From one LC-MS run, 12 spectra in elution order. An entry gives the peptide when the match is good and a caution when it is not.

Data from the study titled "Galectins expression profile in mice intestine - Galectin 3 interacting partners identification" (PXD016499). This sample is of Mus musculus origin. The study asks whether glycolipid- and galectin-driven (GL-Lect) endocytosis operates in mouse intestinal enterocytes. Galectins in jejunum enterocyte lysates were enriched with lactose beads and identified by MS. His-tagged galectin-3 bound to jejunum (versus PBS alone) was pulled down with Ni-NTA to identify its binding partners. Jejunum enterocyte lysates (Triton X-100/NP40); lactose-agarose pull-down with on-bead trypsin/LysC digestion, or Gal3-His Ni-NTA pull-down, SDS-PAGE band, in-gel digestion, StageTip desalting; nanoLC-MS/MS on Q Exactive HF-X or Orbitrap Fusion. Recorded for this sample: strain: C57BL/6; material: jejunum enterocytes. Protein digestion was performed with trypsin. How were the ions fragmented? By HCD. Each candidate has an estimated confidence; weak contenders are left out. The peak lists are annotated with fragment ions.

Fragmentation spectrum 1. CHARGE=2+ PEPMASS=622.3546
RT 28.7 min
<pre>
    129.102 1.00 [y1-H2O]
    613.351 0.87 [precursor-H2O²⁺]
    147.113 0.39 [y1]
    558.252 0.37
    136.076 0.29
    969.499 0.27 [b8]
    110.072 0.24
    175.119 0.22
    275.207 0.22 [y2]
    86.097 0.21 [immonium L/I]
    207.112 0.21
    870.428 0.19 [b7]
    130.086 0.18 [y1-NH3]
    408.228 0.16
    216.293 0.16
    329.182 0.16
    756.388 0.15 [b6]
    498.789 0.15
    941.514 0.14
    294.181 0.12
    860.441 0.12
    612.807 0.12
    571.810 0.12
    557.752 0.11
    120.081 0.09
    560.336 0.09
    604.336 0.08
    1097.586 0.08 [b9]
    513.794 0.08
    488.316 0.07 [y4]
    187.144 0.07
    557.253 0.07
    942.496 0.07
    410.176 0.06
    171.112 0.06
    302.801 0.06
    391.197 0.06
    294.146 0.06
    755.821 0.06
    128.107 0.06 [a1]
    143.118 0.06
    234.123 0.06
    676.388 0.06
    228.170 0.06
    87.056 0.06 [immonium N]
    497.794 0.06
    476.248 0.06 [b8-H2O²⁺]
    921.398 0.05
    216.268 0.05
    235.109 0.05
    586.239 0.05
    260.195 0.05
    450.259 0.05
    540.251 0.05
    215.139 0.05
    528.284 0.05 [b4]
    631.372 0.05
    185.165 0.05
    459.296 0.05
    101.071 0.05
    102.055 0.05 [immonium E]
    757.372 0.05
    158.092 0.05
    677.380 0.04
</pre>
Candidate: (ac)-LRSEIDNVKK (0.70)

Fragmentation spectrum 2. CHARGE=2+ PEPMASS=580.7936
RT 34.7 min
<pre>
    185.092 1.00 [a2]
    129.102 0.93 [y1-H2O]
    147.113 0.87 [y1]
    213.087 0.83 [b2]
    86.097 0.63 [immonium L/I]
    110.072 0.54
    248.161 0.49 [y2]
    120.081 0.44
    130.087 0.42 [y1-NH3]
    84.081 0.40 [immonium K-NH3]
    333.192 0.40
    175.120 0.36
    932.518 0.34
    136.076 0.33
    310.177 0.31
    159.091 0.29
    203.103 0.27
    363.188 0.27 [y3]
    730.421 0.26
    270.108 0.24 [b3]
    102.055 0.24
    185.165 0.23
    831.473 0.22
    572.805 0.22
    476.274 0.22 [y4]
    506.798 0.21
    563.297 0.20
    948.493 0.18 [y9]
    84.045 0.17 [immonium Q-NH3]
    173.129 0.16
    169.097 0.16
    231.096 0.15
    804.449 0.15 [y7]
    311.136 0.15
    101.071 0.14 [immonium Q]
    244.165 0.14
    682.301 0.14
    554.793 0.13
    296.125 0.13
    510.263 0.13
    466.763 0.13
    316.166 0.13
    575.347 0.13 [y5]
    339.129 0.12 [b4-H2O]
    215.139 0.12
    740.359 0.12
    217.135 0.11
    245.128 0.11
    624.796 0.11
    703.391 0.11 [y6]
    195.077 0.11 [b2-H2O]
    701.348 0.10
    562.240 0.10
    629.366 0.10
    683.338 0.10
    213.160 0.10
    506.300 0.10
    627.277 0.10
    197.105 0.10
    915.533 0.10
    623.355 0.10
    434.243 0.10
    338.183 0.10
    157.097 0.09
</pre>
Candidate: (+26)-ADGSTQVIDTK (0.80)

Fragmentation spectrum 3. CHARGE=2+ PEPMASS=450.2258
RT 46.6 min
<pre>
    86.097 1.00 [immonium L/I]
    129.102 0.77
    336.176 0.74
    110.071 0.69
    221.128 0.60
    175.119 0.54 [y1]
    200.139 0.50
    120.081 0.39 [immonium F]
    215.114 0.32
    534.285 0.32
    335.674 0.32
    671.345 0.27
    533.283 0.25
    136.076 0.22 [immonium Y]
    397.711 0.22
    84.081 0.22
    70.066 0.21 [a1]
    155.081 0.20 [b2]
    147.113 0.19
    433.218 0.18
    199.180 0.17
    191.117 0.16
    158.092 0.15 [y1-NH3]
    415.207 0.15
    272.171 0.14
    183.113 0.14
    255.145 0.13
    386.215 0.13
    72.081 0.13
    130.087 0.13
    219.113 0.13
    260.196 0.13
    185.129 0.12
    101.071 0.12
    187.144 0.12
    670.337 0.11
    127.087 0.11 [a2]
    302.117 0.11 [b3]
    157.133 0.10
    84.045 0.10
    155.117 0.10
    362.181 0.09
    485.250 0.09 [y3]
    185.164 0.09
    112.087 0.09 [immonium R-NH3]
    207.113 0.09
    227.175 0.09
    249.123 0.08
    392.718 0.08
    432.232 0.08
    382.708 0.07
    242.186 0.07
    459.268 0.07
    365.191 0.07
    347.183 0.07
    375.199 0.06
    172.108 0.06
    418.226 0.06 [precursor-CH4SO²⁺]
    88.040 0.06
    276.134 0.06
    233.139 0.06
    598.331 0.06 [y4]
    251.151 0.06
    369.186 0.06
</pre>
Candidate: (+26)-AGM(ox)IFYR (0.35)

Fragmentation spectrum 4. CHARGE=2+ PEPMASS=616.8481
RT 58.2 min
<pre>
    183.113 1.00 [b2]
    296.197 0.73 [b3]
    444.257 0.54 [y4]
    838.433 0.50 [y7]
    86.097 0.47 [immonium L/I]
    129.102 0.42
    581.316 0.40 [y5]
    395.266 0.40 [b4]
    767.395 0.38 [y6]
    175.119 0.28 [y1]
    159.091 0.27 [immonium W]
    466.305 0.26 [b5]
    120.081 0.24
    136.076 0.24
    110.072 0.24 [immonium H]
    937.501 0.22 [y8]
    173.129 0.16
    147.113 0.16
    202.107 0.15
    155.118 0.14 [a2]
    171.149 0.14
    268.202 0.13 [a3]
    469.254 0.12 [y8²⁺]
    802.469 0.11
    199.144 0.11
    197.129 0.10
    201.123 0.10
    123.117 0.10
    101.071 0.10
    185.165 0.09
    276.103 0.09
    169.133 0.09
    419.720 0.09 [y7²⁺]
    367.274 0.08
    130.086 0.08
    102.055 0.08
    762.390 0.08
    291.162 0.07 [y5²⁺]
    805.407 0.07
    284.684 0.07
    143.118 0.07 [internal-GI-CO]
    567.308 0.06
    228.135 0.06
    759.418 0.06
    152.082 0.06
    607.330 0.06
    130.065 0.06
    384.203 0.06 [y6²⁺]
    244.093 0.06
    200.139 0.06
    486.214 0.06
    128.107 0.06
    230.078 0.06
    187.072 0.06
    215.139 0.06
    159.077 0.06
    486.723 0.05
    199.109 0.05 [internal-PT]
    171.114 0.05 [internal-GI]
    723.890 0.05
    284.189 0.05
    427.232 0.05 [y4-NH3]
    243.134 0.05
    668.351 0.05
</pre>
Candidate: (+26)-VGIVAWHPTAR (0.85)
PTMs: an acetaldehyde adduct on the N-terminus | Calculated monoisotopic mass: 1231.6826 Da | Precursor mass error: -0.8 ppm | Protein: Coronin-1C (Coro1c, Q9WUM4) | Protein's organism: Mus musculus

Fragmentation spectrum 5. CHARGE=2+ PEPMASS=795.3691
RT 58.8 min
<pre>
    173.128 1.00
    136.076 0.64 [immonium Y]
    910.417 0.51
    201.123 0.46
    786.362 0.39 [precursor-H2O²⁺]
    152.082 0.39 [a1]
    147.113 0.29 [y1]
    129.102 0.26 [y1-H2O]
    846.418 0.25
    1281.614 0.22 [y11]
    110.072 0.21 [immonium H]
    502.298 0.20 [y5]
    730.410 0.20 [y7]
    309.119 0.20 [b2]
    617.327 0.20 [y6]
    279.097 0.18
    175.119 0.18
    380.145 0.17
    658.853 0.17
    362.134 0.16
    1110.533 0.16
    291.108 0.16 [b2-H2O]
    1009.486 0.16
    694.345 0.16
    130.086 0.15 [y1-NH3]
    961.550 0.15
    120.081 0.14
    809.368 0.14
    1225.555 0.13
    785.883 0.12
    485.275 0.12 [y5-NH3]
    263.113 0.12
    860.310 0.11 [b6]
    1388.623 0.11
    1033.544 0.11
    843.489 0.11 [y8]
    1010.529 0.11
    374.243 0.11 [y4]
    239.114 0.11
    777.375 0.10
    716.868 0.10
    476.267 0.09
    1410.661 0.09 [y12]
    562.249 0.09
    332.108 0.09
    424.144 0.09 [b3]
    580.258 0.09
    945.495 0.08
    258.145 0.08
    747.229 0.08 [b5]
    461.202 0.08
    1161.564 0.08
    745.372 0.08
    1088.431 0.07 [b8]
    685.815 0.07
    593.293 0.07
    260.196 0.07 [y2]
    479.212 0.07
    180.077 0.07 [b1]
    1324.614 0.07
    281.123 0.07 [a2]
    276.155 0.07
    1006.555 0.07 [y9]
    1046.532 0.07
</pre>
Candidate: (ac)-HEDC(cam)YILDQGGLK (0.85)
PTMs: acetylation on the N-terminus and carbamidomethylation on C4 | Calculated monoisotopic mass: 1588.7192 Da | Precursor mass error: +2.8 ppm | Protein: Villin-1 (Vil1, Q62468) | Protein's organism: Mus musculus

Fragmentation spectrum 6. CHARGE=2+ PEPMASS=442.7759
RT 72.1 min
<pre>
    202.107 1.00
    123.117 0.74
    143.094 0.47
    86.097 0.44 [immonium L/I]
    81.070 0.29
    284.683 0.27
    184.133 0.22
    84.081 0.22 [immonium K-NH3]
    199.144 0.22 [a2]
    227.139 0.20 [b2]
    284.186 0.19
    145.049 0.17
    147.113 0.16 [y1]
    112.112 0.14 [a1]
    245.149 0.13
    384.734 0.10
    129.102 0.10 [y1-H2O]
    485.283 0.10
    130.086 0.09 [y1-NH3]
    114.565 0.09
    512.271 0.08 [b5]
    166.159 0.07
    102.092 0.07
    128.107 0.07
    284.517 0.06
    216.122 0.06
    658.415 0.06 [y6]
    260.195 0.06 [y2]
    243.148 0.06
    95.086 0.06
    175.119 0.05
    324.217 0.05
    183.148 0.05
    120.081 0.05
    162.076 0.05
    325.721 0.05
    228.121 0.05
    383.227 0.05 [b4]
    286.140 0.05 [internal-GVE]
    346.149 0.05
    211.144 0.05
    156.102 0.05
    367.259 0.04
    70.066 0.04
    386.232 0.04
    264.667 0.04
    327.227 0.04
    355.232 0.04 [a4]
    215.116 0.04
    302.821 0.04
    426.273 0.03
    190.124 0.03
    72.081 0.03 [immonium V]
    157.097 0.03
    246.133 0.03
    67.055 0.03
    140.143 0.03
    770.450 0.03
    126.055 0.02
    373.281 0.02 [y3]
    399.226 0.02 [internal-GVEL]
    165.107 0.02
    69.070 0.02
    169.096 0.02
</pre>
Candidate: (+26)-ISGVELLK (0.65)

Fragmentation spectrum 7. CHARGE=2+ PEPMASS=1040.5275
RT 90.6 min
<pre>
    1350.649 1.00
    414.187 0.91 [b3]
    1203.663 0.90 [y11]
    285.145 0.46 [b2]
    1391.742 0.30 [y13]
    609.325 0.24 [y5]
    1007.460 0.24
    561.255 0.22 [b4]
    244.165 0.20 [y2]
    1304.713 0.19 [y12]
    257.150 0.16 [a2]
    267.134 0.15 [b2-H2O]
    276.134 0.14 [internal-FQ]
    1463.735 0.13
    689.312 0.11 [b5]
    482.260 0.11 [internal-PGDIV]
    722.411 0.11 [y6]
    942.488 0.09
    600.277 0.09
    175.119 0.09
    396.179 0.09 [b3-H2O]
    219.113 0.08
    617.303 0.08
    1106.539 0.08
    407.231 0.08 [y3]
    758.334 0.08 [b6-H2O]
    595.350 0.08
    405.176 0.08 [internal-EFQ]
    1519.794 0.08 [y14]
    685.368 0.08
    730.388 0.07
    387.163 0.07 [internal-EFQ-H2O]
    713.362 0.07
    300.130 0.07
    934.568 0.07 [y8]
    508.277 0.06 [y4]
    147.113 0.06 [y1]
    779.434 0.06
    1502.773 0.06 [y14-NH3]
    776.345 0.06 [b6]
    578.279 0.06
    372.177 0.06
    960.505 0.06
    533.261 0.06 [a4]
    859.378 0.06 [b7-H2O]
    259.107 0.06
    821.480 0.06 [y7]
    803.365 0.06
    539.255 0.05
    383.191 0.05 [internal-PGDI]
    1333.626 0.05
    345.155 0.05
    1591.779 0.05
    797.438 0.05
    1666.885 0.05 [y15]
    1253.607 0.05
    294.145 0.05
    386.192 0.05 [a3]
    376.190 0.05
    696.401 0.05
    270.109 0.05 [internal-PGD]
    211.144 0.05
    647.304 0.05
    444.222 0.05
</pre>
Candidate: (ac)-IEEFQSTPGDIVITTYPK (0.85)
PTMs: acetylation on the N-terminus | Calculated monoisotopic mass: 2079.0412 Da | Precursor mass error: -0.4 ppm | Protein: Sulfotransferase 1B1 (Sult1b1, Q9QWG7) | Protein's organism: Mus musculus

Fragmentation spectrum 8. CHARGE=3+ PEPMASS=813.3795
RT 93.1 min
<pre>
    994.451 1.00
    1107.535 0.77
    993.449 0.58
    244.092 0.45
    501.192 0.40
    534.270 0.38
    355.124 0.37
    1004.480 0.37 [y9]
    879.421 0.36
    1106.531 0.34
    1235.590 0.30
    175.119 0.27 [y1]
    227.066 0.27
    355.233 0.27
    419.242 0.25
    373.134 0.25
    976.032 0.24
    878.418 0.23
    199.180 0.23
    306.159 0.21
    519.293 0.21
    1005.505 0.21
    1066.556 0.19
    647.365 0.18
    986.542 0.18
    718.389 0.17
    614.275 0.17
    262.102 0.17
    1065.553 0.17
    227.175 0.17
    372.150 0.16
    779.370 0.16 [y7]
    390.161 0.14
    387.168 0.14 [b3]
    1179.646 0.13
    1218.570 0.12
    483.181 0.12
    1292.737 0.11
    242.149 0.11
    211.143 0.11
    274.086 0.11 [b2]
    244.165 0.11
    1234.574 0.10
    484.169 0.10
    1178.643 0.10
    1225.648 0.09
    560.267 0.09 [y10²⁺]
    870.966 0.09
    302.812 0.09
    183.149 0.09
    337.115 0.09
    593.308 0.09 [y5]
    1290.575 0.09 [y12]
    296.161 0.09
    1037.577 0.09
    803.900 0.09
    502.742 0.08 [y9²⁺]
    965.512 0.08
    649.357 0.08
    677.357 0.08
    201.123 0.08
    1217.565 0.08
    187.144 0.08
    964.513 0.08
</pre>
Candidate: (ac)-AC(cam)LISLGYDIGNDPQGEAEFAR (0.35)

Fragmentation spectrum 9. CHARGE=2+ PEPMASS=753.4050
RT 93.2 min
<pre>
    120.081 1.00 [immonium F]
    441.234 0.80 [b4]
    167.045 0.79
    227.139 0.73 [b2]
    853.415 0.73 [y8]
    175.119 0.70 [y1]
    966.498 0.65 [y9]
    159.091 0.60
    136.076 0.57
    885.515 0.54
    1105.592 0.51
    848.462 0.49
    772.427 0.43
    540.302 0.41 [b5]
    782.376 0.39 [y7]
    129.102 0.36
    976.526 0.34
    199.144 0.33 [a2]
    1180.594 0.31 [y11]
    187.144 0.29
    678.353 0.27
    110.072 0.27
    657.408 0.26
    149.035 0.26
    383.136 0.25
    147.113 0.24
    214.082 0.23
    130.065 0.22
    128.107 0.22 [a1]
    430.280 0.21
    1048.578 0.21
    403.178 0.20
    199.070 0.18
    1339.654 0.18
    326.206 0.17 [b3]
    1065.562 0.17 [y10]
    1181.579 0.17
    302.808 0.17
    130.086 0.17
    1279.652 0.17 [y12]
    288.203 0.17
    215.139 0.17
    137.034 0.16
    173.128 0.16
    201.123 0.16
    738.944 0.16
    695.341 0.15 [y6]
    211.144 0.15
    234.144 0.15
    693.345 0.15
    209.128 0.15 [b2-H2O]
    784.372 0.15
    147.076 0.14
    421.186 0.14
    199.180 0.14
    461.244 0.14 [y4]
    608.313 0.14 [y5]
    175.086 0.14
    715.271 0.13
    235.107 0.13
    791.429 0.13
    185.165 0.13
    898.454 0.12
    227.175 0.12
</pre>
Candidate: (ac)-LAVDVIASSFGQTR (0.85)
PTMs: acetylation on the N-terminus | Calculated monoisotopic mass: 1504.7886 Da | Precursor mass error: +4.6 ppm | Protein: Arginase-2, mitochondrial (Arg2, O08691) | Protein's organism: Mus musculus

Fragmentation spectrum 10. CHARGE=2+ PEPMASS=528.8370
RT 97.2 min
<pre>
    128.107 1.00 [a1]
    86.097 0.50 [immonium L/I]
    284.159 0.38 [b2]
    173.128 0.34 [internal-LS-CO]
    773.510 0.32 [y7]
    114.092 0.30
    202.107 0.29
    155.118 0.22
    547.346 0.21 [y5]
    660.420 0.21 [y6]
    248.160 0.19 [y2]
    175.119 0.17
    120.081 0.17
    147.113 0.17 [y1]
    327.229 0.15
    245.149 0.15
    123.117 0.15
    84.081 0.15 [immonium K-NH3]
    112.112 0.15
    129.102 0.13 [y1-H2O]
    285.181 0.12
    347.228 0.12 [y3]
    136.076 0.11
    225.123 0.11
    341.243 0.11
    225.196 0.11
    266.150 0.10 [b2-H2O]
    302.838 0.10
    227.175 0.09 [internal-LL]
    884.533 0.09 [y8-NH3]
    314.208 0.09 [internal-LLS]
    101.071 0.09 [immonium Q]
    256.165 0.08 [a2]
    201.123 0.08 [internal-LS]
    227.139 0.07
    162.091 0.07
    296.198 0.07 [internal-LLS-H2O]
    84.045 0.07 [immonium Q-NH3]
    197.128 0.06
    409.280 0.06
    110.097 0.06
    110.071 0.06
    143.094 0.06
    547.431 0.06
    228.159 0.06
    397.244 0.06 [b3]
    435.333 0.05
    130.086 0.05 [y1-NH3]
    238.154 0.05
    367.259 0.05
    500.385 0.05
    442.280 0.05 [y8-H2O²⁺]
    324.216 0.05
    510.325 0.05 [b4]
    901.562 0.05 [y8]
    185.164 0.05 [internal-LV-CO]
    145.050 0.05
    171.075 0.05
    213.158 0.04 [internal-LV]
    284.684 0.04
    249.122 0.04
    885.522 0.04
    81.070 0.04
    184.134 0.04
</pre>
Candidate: (ac)-LQLLSLVTK (0.85)
PTMs: acetylation on the N-terminus | Calculated monoisotopic mass: 1055.6590 Da | Precursor mass error: +0.4 ppm | Protein: Gasdermin-E (Gsdme, Q9Z2D3) | Protein's organism: Mus musculus

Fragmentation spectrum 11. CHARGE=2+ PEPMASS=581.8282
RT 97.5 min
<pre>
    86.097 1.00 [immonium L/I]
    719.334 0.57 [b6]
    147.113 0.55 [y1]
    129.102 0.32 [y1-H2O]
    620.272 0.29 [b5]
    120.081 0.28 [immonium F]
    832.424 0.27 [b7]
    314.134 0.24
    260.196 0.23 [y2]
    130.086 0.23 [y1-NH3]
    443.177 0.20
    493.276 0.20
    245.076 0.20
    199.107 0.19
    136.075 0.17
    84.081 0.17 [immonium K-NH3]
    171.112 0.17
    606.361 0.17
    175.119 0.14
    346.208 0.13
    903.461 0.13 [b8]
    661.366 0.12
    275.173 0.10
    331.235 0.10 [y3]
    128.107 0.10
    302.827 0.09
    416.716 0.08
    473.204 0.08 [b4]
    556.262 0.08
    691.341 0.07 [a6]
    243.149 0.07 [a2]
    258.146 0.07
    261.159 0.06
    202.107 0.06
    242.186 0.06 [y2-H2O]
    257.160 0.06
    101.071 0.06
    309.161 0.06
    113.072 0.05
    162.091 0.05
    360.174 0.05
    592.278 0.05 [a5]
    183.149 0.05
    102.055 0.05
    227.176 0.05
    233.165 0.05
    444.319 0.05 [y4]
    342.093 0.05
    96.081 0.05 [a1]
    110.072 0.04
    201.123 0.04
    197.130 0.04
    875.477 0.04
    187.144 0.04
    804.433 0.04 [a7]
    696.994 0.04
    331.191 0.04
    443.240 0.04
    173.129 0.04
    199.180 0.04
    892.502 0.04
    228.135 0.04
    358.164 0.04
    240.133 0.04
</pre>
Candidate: (+26)-PFSDFVLALK (0.90)
PTMs: an acetaldehyde adduct on the N-terminus | Calculated monoisotopic mass: 1161.6434 Da | Precursor mass error: -1.3 ppm | Protein: Mitochondrial chaperone BCS1 (Bcs1l, Q9CZP5) | Protein's organism: Mus musculus

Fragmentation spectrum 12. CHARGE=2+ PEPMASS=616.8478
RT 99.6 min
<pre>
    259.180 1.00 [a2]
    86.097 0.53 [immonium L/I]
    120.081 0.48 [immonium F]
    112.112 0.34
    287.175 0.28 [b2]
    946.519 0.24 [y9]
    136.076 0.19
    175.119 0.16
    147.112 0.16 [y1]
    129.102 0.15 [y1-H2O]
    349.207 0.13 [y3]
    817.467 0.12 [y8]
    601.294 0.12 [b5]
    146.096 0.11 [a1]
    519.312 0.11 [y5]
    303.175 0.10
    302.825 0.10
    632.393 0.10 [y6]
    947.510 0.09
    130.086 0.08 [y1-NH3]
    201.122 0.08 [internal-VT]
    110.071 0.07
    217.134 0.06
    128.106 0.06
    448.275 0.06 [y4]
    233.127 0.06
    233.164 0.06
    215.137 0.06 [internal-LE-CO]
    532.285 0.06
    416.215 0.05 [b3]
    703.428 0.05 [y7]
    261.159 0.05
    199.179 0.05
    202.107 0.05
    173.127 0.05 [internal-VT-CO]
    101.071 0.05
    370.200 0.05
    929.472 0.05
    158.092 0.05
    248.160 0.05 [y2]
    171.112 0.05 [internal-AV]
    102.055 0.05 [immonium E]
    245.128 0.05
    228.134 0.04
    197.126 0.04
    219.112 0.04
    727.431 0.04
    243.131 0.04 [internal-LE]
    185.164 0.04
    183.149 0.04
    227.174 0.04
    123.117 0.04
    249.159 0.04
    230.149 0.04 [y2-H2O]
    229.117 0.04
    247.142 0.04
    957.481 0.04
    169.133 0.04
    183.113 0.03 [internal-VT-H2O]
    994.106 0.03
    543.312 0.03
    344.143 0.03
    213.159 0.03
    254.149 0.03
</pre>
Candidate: (+26)-FLENALAVTTK (0.85)
PTMs: an acetaldehyde adduct on the N-terminus | Calculated monoisotopic mass: 1231.6812 Da | Precursor mass error: -0.2 ppm | Protein: Clustered mitochondria protein homolog (Cluh, Q5SW19) | Protein's organism: Mus musculus